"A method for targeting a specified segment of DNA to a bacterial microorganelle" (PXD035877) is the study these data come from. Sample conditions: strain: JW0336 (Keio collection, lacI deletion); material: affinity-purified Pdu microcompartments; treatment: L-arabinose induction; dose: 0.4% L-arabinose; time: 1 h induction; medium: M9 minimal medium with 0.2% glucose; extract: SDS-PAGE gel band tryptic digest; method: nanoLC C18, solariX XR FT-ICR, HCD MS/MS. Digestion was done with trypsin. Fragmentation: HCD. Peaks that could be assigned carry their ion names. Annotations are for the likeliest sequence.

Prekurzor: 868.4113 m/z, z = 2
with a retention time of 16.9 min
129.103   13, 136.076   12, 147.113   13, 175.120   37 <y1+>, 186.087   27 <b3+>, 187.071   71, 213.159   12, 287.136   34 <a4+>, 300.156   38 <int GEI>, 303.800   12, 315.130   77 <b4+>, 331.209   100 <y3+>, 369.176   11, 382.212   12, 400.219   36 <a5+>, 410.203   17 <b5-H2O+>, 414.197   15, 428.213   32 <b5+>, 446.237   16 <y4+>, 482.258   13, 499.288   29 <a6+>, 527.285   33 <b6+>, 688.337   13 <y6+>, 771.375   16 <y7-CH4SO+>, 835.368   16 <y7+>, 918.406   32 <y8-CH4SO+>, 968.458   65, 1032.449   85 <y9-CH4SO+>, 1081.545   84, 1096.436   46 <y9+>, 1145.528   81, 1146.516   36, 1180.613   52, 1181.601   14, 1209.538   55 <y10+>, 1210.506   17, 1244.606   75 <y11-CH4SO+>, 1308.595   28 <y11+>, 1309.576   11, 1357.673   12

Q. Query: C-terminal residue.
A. Residue: arginine (R).

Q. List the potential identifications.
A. GAGEIVLNM[Oxidation]M[Oxidation]NQDGVR 99%

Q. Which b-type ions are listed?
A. b3, b4, b5 and b6.